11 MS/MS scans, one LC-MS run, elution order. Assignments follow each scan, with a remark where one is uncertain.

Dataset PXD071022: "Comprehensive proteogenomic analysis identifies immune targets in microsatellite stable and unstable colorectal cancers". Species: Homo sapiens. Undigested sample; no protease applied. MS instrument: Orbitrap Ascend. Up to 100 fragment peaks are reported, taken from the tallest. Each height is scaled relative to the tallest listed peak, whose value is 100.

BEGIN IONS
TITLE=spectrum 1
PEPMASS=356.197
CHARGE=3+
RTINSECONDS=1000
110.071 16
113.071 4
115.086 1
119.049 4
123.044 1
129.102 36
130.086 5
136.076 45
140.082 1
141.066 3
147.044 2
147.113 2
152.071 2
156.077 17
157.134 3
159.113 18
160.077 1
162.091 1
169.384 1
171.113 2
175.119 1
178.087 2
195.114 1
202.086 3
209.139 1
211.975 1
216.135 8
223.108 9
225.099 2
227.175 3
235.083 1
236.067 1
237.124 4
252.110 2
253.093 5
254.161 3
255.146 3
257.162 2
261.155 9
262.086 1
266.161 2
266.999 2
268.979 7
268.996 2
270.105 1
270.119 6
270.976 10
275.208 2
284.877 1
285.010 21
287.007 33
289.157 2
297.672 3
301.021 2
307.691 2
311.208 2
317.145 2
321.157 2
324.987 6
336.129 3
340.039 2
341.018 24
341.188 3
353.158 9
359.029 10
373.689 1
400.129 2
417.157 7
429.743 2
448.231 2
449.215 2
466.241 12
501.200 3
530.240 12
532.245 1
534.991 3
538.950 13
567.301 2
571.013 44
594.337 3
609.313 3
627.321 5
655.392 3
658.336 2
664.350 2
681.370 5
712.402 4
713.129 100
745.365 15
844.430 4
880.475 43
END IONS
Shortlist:
- SVPRGPSNPR | 0.90
Mods: none
Chemical formula: C44H75N17O14
Taxon: Homo sapiens
Peak identities:
175.119,y1
627.321,y6
880.475,y8
594.337,b6
297.672,b6 2+
681.370,b7
341.188,b7 2+
254.161,y2-H2O
255.146,y2-NH3
609.313,y6-H2O
289.157,b6-NH3 2+
159.113,a2

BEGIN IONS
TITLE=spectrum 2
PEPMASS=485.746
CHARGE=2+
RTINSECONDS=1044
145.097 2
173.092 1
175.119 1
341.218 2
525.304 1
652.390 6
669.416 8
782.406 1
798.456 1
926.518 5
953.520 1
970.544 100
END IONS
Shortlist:
- TSQEPSPPK | 0.90
Mods: none
Chemical formula: C41H67N11O16
Taxon: Homo sapiens
Peak identities:
341.218,y3
525.304,y5
782.406,y7

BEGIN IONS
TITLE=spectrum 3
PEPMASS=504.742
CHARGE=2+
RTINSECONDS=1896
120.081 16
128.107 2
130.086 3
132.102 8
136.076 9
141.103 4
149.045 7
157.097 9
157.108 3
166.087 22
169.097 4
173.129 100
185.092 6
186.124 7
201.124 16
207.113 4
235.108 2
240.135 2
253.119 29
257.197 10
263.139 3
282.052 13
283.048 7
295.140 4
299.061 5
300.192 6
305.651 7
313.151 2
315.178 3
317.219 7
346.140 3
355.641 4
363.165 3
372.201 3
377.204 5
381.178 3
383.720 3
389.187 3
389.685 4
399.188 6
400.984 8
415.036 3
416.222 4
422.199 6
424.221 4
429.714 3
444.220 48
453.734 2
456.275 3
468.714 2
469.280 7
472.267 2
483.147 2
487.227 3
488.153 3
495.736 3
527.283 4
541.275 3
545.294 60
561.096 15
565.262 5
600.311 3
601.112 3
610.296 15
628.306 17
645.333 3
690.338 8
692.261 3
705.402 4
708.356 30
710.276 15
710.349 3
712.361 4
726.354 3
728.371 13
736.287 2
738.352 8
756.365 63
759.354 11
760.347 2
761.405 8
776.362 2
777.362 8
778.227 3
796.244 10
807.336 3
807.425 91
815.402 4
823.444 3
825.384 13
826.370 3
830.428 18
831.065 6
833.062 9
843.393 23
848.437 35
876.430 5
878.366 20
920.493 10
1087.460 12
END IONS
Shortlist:
- RSAEPSQSF | 0.99
Mods: none
Chemical formula: C42H65N13O16
Taxon: Homo sapiens
Peak identities:
166.087,y1
253.119,y2
381.178,y3
565.262,y5
315.178,b3
444.220,b4
541.275,b5
628.306,b6
756.365,b7
843.393,b8
422.199,b8 2+
235.108,y2-H2O
363.165,y3-H2O
610.296,b6-H2O
305.651,b6-H2O 2+
738.352,b7-H2O
825.384,b8-H2O
826.370,b8-NH3
416.222,a4
600.311,a6
728.371,a7
815.402,a8
495.736,precursor-H2O 2+
295.140,int. PSQ-H2O
313.151,int. PSQ
120.081,F immonium

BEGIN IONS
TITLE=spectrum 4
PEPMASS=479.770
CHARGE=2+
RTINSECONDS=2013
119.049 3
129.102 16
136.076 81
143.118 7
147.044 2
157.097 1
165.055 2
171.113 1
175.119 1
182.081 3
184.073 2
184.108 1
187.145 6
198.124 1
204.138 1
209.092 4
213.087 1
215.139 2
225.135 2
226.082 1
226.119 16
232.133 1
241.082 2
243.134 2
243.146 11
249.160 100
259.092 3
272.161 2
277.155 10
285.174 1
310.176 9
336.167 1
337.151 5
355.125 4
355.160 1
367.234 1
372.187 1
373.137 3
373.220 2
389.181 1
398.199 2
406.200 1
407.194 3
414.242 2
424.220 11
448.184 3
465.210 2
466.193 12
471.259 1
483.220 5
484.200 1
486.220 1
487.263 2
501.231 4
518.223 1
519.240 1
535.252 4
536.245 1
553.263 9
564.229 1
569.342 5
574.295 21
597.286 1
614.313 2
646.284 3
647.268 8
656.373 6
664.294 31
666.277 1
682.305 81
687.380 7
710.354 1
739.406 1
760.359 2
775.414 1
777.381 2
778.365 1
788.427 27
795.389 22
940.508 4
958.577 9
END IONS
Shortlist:
- AVTISNPTR | 0.90
Mods: none
Chemical formula: C40H71N13O14
Peak identities:
175.119,y1
373.220,y3
487.263,y4
574.295,y5
687.380,y6
788.427,y7
171.113,b2
272.161,b3
367.234,b4-H2O
143.118,a2
471.259,precursor-NH3 2+

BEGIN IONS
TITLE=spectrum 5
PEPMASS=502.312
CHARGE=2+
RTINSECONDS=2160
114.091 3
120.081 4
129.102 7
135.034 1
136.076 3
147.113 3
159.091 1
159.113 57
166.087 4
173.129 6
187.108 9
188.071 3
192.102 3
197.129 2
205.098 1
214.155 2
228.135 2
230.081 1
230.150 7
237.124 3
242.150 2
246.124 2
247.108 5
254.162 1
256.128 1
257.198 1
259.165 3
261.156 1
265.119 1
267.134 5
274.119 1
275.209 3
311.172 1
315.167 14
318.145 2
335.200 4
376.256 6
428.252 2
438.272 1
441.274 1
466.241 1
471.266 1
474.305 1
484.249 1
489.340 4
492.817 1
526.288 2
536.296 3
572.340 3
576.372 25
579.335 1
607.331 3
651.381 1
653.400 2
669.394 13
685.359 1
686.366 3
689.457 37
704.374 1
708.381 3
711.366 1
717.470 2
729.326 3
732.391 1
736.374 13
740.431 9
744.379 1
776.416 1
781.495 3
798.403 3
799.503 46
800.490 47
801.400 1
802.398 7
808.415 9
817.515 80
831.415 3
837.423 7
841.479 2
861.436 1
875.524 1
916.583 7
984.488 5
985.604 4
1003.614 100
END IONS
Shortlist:
- INSSIITKK | 0.65
- INSISITKK | 0.25
The peaks leave doubt about the order of one residue pair.
Peak identities (first sequence):
147.113,y1
275.209,y2
376.256,y3
489.340,y4
689.457,y6
228.135,b2
315.167,b3
129.102,y1-H2O
257.198,y2-H2O
1003.614,precursor
Further peaks fit a co-eluting peptide: YTAPPLQSK (2+), giving b2 265.119, y5 572.340, y6 669.394, y7 740.431, y8 841.479

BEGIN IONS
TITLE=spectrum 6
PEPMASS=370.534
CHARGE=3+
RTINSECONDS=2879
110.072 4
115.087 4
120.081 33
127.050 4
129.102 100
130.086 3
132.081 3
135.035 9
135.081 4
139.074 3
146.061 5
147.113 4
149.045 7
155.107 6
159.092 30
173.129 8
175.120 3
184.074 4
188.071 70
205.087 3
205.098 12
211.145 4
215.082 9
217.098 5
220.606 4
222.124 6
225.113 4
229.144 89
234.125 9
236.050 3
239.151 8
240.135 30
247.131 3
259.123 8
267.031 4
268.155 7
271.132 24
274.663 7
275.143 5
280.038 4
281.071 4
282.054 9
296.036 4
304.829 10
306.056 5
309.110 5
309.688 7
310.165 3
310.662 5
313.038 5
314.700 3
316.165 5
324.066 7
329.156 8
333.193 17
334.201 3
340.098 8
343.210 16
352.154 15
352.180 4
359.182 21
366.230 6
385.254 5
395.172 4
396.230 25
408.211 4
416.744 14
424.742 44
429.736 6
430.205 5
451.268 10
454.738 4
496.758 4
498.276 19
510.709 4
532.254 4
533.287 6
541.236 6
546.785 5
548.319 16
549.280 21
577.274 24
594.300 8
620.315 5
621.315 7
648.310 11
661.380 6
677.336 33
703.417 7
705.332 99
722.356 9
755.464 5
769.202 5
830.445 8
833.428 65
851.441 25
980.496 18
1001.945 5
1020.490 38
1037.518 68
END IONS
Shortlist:
- NFGSRPLRY | 0.90
Mods: none
Chemical formula: C50H76N16O13
Taxon: Homo sapiens
Peak identities:
451.268,y3
548.319,y4
274.663,y4 2+
396.230,y6 2+
424.742,y7 2+
498.276,y8 2+
234.125,a2
120.081,F immonium

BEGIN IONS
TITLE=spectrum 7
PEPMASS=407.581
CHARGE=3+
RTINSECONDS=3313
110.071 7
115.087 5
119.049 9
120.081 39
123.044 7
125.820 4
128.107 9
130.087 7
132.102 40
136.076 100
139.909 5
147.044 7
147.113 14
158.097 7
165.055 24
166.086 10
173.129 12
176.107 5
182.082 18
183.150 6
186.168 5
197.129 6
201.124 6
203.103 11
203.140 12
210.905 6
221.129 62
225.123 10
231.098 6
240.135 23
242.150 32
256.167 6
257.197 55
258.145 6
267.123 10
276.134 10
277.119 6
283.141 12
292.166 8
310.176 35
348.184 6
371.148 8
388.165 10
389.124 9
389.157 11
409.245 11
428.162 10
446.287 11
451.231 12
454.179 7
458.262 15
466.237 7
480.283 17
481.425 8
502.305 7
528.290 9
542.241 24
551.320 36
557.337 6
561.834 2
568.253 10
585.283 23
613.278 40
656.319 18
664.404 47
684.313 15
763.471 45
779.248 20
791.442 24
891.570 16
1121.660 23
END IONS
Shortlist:
- VTEKVLAAVYK | 0.99
Mods: none
Chemical formula: C57H97N13O16
Peak identities:
147.113,y1
310.176,y2
409.245,y3
480.283,y4
551.320,y5
664.404,y6
763.471,y7
891.570,y8
446.287,y8 2+
1121.660,y10
201.124,b2
458.262,b4
130.087,y1-NH3
292.166,y2-H2O
173.129,a2
242.150,int. AAV
256.167,int. LAA
136.076,Y immonium

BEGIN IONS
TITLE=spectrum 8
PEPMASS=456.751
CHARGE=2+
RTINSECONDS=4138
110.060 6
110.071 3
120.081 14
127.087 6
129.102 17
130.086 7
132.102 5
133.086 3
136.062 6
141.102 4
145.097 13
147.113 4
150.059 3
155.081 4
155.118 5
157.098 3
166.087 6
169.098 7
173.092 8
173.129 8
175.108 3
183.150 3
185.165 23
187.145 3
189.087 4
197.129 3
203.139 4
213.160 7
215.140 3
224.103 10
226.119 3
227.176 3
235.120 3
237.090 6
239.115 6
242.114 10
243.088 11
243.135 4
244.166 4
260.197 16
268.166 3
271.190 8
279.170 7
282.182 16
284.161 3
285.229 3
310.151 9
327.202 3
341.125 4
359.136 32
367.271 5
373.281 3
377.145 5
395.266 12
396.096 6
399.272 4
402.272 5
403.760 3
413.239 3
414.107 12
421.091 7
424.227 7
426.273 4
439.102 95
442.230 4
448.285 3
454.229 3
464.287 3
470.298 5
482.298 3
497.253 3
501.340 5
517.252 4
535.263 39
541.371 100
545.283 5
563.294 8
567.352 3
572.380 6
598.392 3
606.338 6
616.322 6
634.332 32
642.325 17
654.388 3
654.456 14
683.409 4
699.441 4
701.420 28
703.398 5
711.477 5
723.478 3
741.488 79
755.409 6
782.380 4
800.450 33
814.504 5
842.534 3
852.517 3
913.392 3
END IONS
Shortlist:
- HTAPQVLF | 0.90
Mods: none
Chemical formula: C43H65N11O11
Taxon: Homo sapiens
Peak identities:
166.087,y1
279.170,y2
239.115,b2
310.151,b3
535.263,b5
634.332,b6
517.252,b5-H2O
616.322,b6-H2O
606.338,a6
110.071,H immonium
120.081,F immonium
Further peaks fit a co-eluting peptide: ATSIPAILK (2+), giving y1 147.113, b2 173.092, y2 260.197, y3 373.281, y5 541.371, y6 654.456, y7 741.488, y8 842.534

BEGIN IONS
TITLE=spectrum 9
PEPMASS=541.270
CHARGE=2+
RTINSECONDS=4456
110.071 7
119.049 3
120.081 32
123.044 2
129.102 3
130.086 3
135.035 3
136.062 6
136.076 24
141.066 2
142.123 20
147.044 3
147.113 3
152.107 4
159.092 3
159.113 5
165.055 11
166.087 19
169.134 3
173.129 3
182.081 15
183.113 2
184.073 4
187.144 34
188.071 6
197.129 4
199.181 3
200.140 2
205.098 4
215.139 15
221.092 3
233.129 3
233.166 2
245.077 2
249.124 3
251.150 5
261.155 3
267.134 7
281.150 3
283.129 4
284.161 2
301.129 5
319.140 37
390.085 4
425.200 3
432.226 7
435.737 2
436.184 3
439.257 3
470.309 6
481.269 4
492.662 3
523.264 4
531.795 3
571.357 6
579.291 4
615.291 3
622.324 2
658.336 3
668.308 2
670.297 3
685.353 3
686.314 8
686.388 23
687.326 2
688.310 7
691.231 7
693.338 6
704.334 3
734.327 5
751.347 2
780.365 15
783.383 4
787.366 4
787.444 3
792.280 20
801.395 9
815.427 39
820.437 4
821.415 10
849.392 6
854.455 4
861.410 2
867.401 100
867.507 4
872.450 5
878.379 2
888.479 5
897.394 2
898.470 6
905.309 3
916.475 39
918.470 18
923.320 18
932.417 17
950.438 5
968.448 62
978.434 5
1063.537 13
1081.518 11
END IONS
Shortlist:
- ITSSNFLHY | 0.99
Mods: none
Chemical formula: C50H72N12O15
Taxon: Homo sapiens
Peak identities:
182.081,y1
319.140,y2
432.226,y3
579.291,y4
693.338,y5
780.365,y6
867.401,y7
968.448,y8
215.139,b2
301.129,y2-H2O
849.392,y7-H2O
425.200,y7-H2O 2+
950.438,y8-H2O
197.129,b2-H2O
284.161,b3-H2O
187.144,a2
251.150,int. LH
436.184,int. SSNF
110.071,H immonium
120.081,F immonium
136.076,Y immonium

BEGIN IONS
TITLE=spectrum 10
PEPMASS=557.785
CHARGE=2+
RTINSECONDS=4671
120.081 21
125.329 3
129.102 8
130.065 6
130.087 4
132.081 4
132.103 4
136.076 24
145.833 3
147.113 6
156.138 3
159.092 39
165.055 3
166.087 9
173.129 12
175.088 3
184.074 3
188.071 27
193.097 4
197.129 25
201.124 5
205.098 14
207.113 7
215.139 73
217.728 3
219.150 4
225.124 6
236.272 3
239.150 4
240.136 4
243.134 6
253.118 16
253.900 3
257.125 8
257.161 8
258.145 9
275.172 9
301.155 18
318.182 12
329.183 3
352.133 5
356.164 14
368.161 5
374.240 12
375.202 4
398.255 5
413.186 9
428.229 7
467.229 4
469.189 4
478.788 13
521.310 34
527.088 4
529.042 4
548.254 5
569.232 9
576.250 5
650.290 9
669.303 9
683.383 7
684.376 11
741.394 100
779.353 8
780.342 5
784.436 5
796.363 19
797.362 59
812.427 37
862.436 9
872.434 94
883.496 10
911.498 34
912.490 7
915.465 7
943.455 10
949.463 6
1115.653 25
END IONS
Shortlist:
- EIMGYFVQK | 0.99
Mods: none
Chemical formula: C52H79N11O14S
Taxon: Homo sapiens
Peak identities:
147.113,y1
275.172,y2
374.240,y3
521.310,y4
684.376,y5
741.394,y6
872.434,y7
243.134,b2
129.102,y1-H2O
130.087,y1-NH3
257.161,y2-H2O
258.145,y2-NH3
225.124,b2-H2O
356.164,b3-H2O
413.186,b4-H2O
576.250,b5-H2O
215.139,a2
352.133,int. MGY
368.161,int. GYF
375.202,int. FVQ
467.229,int. GYFV
120.081,F immonium
136.076,Y immonium

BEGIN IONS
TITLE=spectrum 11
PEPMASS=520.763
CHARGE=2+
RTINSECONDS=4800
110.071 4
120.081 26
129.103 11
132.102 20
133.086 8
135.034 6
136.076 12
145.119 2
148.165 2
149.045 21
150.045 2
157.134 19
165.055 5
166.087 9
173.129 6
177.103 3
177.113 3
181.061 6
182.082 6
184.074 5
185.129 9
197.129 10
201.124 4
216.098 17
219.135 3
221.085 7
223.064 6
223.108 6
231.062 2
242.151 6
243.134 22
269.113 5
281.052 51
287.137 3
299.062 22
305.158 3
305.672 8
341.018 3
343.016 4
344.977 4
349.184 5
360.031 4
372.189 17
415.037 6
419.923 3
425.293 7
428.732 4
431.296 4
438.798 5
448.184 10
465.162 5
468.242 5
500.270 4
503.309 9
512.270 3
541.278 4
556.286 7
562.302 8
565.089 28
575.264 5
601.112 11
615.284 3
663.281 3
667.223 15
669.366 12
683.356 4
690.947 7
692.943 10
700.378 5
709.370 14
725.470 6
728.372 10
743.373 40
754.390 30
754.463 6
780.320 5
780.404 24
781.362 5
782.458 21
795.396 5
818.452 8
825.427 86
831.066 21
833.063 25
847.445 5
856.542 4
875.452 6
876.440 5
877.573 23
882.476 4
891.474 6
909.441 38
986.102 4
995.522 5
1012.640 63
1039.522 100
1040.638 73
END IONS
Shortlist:
- SQAGDRIFF | 0.98
Mods: none
Chemical formula: C47H69N13O14
Taxon: Homo sapiens
Peak identities:
166.087,y1
349.184,y5 2+
754.390,y6
825.427,y7
216.098,b2
287.137,b3
615.284,b6
728.372,b7
875.452,b8
468.242,y8-H2O 2+
700.378,a7
847.445,a8
120.081,F immonium